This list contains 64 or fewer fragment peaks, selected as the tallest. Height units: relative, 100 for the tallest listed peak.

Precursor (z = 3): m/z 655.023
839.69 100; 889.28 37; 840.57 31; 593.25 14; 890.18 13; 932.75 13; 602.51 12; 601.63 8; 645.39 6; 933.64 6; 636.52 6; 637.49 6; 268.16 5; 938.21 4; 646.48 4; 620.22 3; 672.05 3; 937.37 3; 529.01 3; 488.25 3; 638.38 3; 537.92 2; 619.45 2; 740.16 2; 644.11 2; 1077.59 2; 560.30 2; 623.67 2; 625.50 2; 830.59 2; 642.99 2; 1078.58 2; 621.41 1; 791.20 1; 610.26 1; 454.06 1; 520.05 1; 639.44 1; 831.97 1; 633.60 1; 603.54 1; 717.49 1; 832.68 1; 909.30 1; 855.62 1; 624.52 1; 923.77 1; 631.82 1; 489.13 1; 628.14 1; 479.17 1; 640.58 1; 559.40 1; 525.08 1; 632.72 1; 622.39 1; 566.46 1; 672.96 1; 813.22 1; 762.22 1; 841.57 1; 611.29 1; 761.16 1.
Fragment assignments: 672.05 [y13++], 839.69 [y16++], 889.28 [y17++], 932.75 [y18++], 537.92 [b10++], 268.16 [b3-H2O], 529.01 [b10-H2O++], 593.25 [y17+++ or a6]
First choice: VSVPTHPE[Carbamidomethyl]AVGDASLTVVK
Assignment confidence: uncertain
Not ruled out: VSVPTH[Carbamidomethyl]PEAVGDASLTVVK (outside chance)
Localization is not certain.

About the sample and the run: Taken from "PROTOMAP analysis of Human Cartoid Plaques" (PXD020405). organism=Homo sapiens. 100 µg protein extract separated on 10% SDS-PAGE; each lane cut into 22 bands, in-gel trypsin digestion; label-free LC-MS/MS on LTQ or LTQ Orbitrap Velos. The sample: material: carotid atherosclerotic plaque tissue; clinical group: carotid atherosclerosis; method: SDS-PAGE in-gel tryptic digest, label-free LC-MS/MS; fraction: gel band 1. The peptides come from proteins digested with trypsin. Tandem mass spectra were obtained by CID. Fragments were measured at unit resolution, so match them within 0.5 m/z.